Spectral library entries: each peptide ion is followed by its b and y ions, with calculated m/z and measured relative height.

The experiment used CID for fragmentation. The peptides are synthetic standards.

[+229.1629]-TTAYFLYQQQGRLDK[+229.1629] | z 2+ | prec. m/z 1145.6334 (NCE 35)
1960.049: 3 y(14),
1914.991: 36 b(14),
1859.001: 4 y(13),
1799.964: 3 b(13),
1787.964: 6 y(12),
1686.880: 4 b(12),
1624.901: 11 y(11),
1530.779: 1 b(11),
1477.832: 13 y(10),
1473.758: 4 b(10),
1364.748: 17 y(9),
1345.699: 3 b(9),
1217.640: 7 b(8),
1201.685: 8 y(8),
1089.582: 17 b(7),
1073.626: 9 y(7),
980.528: 8 y(14)++,
957.999: 100 b(14)++,
945.568: 5 y(6),
930.004: 4 y(13)++,
926.518: 21 b(6),
900.486: 7 b(13)++,
894.486: 4 y(12)++,
843.944: 8 b(12)++,
817.509: 6 y(5),
813.434: 28 b(5),
760.488: 2 y(4),
739.420: 2 y(10)++,
682.878: 4 y(9)++,
666.366: 17 b(4),
604.387: 4 y(3),
503.303: 11 b(3),
491.303: 4 y(2),
432.266: 6 b(2),
376.276: 25 y(1),
331.218: 1 b(1)

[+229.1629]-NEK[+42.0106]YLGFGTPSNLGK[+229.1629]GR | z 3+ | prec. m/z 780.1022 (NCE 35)
1695.938: 2 y(14),
1692.879: 2 b(13),
1579.795: 2 b(12),
1532.875: 3 y(13),
1419.791: 15 y(12),
1378.720: 1 b(10),
1362.769: 4 y(11),
1281.668: 30 b(9),
1215.701: 24 y(10),
1180.620: 14 b(8),
1158.679: 6 y(9),
1123.599: 22 b(7),
1082.594: 79 b(16)++,
1057.632: 100 y(8),
1054.083: 5 b(15)++,
998.047: 43 y(16)++,
976.530: 68 b(6),
960.579: 12 y(7),
933.525: 81 y(15)++,
919.509: 57 b(5),
875.454: 3 b(14)++,
873.547: 8 y(6),
848.473: 49 y(14)++,
846.943: 4 b(13)++,
806.425: 66 b(4),
790.401: 1 b(12)++,
766.941: 45 y(13)++,
759.504: 47 y(5),
733.380: 5 b(11)++,
710.399: 66 y(12)++,
689.864: 2 b(10)++,
681.888: 32 y(11)++,
646.420: 21 y(4),
643.361: 61 b(3),
641.337: 4 b(9)++,
608.354: 34 y(10)++,
590.814: 7 b(8)++,
589.398: 3 y(3),
579.843: 16 y(9)++,
562.303: 3 b(7)++,
529.319: 89 y(8)++,
488.769: 14 b(6)++,
480.793: 3 y(7)++,
473.256: 35 b(2),
460.258: 7 b(5)++,
437.277: 2 y(6)++,
403.716: 3 b(4)++,
380.256: 8 y(5)++,
344.213: 23 b(1),
323.714: 6 y(4)++,
322.184: 5 b(3)++,
295.203: 2 y(3)++

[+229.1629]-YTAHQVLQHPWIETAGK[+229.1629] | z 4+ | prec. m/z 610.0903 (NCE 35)
1170.647: 1 b(8),
1130.641: 2 y(8),
967.510: 6 b(14)++,
916.986: 25 b(13)++,
868.488: 5 y(13)++,
852.465: 27 b(12)++,
847.509: 12 y(6),
830.436: 2 b(5),
804.459: 20 y(12)++,
795.923: 15 b(11)++,
754.925: 14 y(11)++,
734.425: 21 y(5),
702.377: 12 b(4),
698.383: 5 y(10)++,
688.028: 19 b(16)+++,
682.376: 8 y(16)+++,
669.021: 20 b(15)+++,
654.357: 74 b(9)++,
648.693: 2 y(15)+++,
645.342: 58 b(14)+++,
634.353: 4 y(9)++,
625.014: 5 y(14)+++,
605.382: 14 y(4),
585.827: 20 b(8)++,
579.328: 11 y(13)+++,
568.646: 64 b(12)+++,
565.318: 34 b(3),
536.642: 4 y(12)+++,
530.951: 39 b(11)+++,
521.798: 46 b(7)++,
517.298: 5 y(7)++,
504.334: 35 y(3),
503.619: 6 y(11)+++,
494.281: 2 b(2),
468.924: 4 b(10)+++,
465.924: 4 y(10)+++,
465.256: 20 b(6)++,
436.573: 2 b(9)+++,
433.297: 100 y(2),
423.238: 1 y(9)+++,
415.722: 19 b(5)++,
376.276: 27 y(1),
367.716: 1 y(5)++,
351.692: 9 b(4)++,
303.195: 4 y(4)++,
252.671: 2 y(3)++

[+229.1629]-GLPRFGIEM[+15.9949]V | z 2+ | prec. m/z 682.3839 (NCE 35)
1099.646: 6 b(8),
1077.576: 2 y(9),
970.604: 4 b(7),
964.492: 19 y(8),
711.338: 2 y(6),
653.430: 7 b(4),
623.844: 34 b(9)++,
550.327: 100 b(8)++,
497.328: 1 b(3),
485.805: 7 b(7)++,
482.750: 1 y(8)++,
429.263: 3 b(6)++,
400.276: 20 b(2),
287.192: 9 b(1),
265.122: 2 y(2)

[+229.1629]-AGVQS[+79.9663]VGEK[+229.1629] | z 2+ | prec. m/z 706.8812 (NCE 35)
1112.555: 7 y(8),
1055.534: 9 y(7),
1037.487: 33 b(8),
956.465: 2 y(6),
908.444: 9 b(7),
851.423: 3 b(6),
828.407: 23 y(5),
752.354: 7 b(5),
661.408: 100 y(4),
585.356: 46 b(4),
562.340: 82 y(3),
556.781: 3 y(8)++,
528.270: 3 y(7)++,
505.318: 18 y(2),
457.297: 35 b(3),
376.276: 70 y(1),
358.229: 12 b(2),
331.208: 4 y(4)++,
301.207: 14 b(1)

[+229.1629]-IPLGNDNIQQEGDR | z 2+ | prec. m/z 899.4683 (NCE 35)
1623.818: 9 b(13),
1455.682: 100 y(13),
1451.769: 5 b(11),
1358.630: 2 y(12),
1322.727: 2 b(10),
1245.545: 12 y(11),
1194.668: 4 b(9),
1188.524: 3 y(10),
1074.481: 4 y(9),
1066.609: 6 b(8),
959.454: 34 y(8),
953.525: 3 b(7),
845.411: 4 y(7),
839.482: 24 b(6),
732.327: 8 y(6),
728.345: 24 y(13)++,
724.456: 3 b(5),
610.413: 1 b(4),
604.269: 4 y(5),
594.766: 2 y(10)++,
553.391: 4 b(3),
476.210: 2 y(4),
440.307: 1 b(2),
347.167: 4 y(3),
343.254: 35 b(1)

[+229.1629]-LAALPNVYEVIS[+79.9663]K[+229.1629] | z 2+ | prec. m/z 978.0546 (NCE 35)
1612.855: 5 y(12),
1579.833: 4 b(12),
1541.818: 1 y(11),
1470.781: 3 y(10),
1412.835: 11 b(11),
1357.697: 32 y(9),
1299.751: 18 b(10),
1260.644: 55 y(8),
1200.683: 13 b(9),
1146.601: 2 y(7),
1071.640: 11 b(8),
1047.532: 5 y(6),
908.577: 26 b(7),
884.469: 78 y(5),
809.508: 9 b(6),
806.931: 14 y(12)++,
771.413: 7 y(11)++,
755.427: 9 y(4),
735.894: 4 y(10)++,
695.465: 4 b(5),
679.352: 6 y(9)++,
656.358: 5 y(3),
630.826: 4 y(8)++,
598.413: 100 b(4),
573.804: 1 y(7)++,
543.274: 5 y(2),
524.270: 22 y(6)++,
485.328: 50 b(3),
414.291: 23 b(2),
376.276: 39 y(1),
343.254: 15 b(1)

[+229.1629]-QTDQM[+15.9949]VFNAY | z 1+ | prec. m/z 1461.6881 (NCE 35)
1280.614: 100 b(9),
1209.577: 57 b(8),
1095.534: 40 b(7),
1003.419: 6 y(8),
948.466: 35 b(6),
888.392: 2 y(7),
849.397: 22 b(5),
702.362: 26 b(4),
574.303: 64 b(3),
459.276: 3 b(2)

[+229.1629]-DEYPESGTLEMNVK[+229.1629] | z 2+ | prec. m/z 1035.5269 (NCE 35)
1725.857: 8 y(13),
1694.778: 13 b(13),
1596.814: 32 y(12),
1595.710: 11 b(12),
1481.667: 7 b(11),
1433.751: 100 y(11),
1350.626: 24 b(10),
1336.698: 5 y(10),
1221.584: 13 b(9),
1207.655: 37 y(9),
1120.623: 21 y(8),
1108.500: 11 b(8),
1063.602: 8 y(7),
1007.452: 11 b(7),
962.554: 17 y(6),
950.430: 16 b(6),
863.398: 37 b(5),
849.470: 20 y(5),
798.911: 3 y(12)++,
734.356: 5 b(4),
720.428: 36 y(4),
717.379: 5 y(11)++,
637.303: 83 b(3),
589.387: 19 y(3),
475.344: 24 y(2),
474.240: 72 b(2),
376.276: 28 y(1),
345.197: 35 b(1)

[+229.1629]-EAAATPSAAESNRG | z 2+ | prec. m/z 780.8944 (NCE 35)
1215.605: 3 b(11),
1202.576: 41 y(13),
1131.539: 38 y(12),
1128.573: 30 b(10),
1060.502: 31 y(11),
999.531: 9 b(9),
989.465: 43 y(10),
928.494: 12 b(8),
888.417: 100 y(9),
857.457: 5 b(7),
791.364: 5 y(8),
770.425: 3 b(6),
743.378: 49 b(13)++,
704.332: 8 y(7),
673.372: 89 b(5),
633.295: 8 y(6),
601.792: 3 y(13)++,
572.324: 54 b(4),
566.273: 1 y(12)++,
562.258: 7 y(5),
501.287: 47 b(3),
495.236: 26 y(10)++,
433.215: 31 y(4),
430.250: 34 b(2),
359.213: 35 b(1),
346.183: 3 y(3)